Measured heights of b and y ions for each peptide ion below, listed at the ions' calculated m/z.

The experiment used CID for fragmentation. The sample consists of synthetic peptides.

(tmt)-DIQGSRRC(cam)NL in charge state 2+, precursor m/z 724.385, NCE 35
552.291: 100 "y9++",
658.838: 42 "b9++",
495.749: 18 "y8++",
345.197: 9 "b1",
521.801: 4 "b7++",
601.817: 4 "b8++",
1103.574: 4 "y9",
562.277: 3 "y4",
586.340: 3 "b3",
458.281: 2 "b2",
643.361: 2 "b4",
886.494: 2 "b6",
990.490: 2 "y8",
862.431: 1 "y7"

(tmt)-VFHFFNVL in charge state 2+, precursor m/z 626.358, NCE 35
560.811: 100 "b7++",
511.276: 57 "b6++",
454.255: 5 "b5++",
613.366: 5 "b3",
760.434: 5 "b4",
907.503: 4 "b5",
380.721: 3 "b4++",
476.307: 1 "b2",
492.282: 1 "y4"

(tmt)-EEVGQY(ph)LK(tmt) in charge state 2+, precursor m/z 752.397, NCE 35
917.469: 100 "y5",
587.324: 79 "b3",
488.255: 78 "b2",
376.276: 67 "y1",
1016.538: 50 "y6",
1128.518: 44 "b7",
489.360: 41 "y2",
359.213: 31 "b1",
644.345: 30 "b4",
732.389: 27 "y3",
772.404: 19 "b5",
1145.581: 9 "y7",
1015.434: 8 "b6",
459.238: 6 "y5++",
860.448: 5 "y4",
573.294: 4 "y7++",
430.728: 2 "y4++"

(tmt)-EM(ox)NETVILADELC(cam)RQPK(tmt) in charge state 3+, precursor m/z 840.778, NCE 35
580.326: 100 "y7++",
473.328: 27 "y2",
886.501: 19 "y13++",
515.805: 16 "y6++",
376.276: 13 "y1",
786.443: 13 "y11++",
1361.682: 13 "b10",
949.450: 12 "b6",
1024.503: 12 "b15++",
749.334: 10 "b4",
359.213: 8 "b1",
917.519: 8 "y5",
951.022: 8 "y14++",
960.474: 8 "b14++",
1008.043: 8 "y15++",
1062.534: 8 "b7",
1081.561: 8 "y16++",
673.358: 7 "y9++",
601.387: 6 "y3",
729.900: 6 "y10++",
757.488: 6 "y4",
1073.030: 6 "b16++",
1159.646: 6 "y7",
620.291: 4 "b3",
637.840: 4 "y8++",
1175.618: 4 "b8",
1274.672: 4 "y8",
1345.710: 4 "y9",
379.248: 2 "y4++",
506.248: 2 "b2",
850.381: 2 "b5",
1030.603: 2 "y6",
1246.655: 2 "b9",
1458.794: 2 "y10",
1490.725: 2 "b11",
301.197: 1 "y3++"

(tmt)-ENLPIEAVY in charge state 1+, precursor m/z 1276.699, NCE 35
1095.625: 100 "b8",
996.556: 64 "b7",
925.519: 47 "b6",
586.340: 35 "b3",
796.477: 17 "b5",
473.256: 12 "b2",
683.393: 5 "b4",
691.366: 2 "y6"

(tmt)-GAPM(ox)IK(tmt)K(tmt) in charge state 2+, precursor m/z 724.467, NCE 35
376.276: 100 "y1",
733.534: 63 "y2",
846.618: 56 "y3",
1072.659: 33 "b6",
715.401: 31 "b5",
536.833: 14 "b6++",
602.317: 13 "b4",
1090.706: 5 "y5",
358.229: 2 "b2"

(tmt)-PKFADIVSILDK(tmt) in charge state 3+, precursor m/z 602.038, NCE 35
491.303: 100 "y2",
376.276: 70 "y1",
657.405: 64 "b10++",
500.805: 48 "b7++",
544.321: 40 "b8++",
714.919: 40 "b11++",
451.271: 33 "b6++",
804.503: 31 "y5",
394.729: 15 "b5++",
717.471: 14 "y4",
455.318: 8 "b2",
452.289: 7 "y6++",
788.450: 7 "b5",
903.571: 6 "y6",
673.423: 4 "b4",
901.534: 4 "b6",
359.239: 3 "y4++",
402.755: 2 "y5++",
566.345: 2 "y8++",
1000.603: 2 "b7",
337.215: 1 "b4++",
508.831: 1 "y7++",
675.398: 1 "y10++"